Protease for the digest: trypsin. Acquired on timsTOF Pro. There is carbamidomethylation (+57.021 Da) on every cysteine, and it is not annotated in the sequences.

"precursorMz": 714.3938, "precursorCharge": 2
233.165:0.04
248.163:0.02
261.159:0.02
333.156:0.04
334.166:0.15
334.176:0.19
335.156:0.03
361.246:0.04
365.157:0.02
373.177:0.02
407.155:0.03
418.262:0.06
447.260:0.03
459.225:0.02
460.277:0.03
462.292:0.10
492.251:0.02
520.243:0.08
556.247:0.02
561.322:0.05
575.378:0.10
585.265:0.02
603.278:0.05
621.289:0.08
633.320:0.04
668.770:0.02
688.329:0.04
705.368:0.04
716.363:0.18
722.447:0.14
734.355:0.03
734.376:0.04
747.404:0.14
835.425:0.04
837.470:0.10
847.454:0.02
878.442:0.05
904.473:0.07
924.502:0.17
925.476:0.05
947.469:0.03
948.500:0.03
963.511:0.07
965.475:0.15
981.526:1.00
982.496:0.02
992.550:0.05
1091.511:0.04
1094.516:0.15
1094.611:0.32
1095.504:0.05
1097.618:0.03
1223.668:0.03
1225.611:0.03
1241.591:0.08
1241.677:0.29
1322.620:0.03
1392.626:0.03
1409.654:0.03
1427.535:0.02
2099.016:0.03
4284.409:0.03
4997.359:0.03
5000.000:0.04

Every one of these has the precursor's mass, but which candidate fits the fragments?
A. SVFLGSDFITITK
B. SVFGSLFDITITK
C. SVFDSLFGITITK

The answer is A. For the b and y ions, the match counts are 12 for A, 8 for B and 7 for C.

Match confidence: firm, 99%
Peak annotations: 233.165 (internal FL-28) | 248.163 (y2) | 261.159 (internal FL) | 334.176 (b3) | 361.246 (y3) | 407.155 (internal GSDF) | 447.260 (b4) | 462.292 (y4) | 575.378 (y5) | 688.329 (b7-18) | 722.447 (y6) | 837.470 (y7) | 924.502 (y8) | 963.511 (y9-18) | 981.526 (y9) | 1094.611 (y10) | 1223.668 (y11-18) | 1241.677 (y11)
Probable co-eluting peptide: NAFESMWTELAK [z=2] - 333.156 (b3) | 460.277 (y4) | 561.322 (y5) | 747.404 (y6) | 878.442 (y7) | 965.475 (y8) | 1094.516 (y9) | 1241.591 (y10)